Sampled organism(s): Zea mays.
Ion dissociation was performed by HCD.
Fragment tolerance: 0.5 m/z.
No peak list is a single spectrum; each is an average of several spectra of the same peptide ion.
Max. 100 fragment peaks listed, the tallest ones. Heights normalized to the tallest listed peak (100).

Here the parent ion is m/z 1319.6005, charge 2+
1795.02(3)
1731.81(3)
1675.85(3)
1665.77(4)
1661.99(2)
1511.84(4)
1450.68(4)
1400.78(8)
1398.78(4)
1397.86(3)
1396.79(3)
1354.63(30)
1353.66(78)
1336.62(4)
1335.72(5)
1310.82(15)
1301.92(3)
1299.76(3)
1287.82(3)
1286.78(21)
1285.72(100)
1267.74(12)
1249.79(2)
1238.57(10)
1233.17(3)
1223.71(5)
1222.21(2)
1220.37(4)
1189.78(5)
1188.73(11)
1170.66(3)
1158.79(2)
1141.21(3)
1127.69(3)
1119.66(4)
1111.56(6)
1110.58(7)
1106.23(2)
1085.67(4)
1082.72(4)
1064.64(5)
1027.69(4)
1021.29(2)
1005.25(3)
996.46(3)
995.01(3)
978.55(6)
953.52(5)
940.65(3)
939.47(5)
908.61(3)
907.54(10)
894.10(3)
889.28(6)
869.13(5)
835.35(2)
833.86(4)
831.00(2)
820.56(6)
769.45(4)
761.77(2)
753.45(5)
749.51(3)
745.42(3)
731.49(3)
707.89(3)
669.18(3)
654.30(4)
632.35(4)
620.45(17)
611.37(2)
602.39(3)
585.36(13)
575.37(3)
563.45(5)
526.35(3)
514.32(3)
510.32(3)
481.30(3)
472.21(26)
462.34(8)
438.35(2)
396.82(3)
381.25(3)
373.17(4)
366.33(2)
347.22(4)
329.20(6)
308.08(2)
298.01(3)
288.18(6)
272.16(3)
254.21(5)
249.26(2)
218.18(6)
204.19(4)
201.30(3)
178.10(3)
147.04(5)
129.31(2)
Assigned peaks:
m/z 218.18: y2
m/z 347.22: y3
m/z 462.34: y4
m/z 563.45: y5
m/z 620.45: y6
m/z 749.51: y7
m/z 820.56: y8
m/z 907.54: y9
m/z 978.55: y10
m/z 1188.73: y12
m/z 1285.72: y13
m/z 1400.78: y14
m/z 1665.77: y16
m/z 1795.02: y17
m/z 1119.66: y21++
m/z 272.16: b3
m/z 472.21: b5
m/z 585.36: b6
m/z 745.42: b7
m/z 1110.58: b10
m/z 1238.57: b11
m/z 1353.66: b12
m/z 1450.68: b13
m/z 1731.81: b16
m/z 329.20: y3-H2O
m/z 602.39: y6-H2O
m/z 731.49: y7-H2O
m/z 1170.66: y12-H2O
m/z 1267.74: y13-H2O
m/z 1511.84: y15-NH3
m/z 254.21: b3-H2O
m/z 1335.72: b12-H2O
m/z 1310.82: precursor-H2O++
m/z 908.61: y9 iso1
m/z 1189.78: y12 iso1
m/z 1286.78: y13 iso1
m/z 1354.63: b12 iso1
Plausible peptides:
  (+42.01)-ASAEALC(+57.02)VEHQDPPLASAEGTDEAK 99%
PTMs: acetylation on the N-terminus and carbamidomethylation on C7
Formula: C109H172N30O44S
Explained intensity: 68%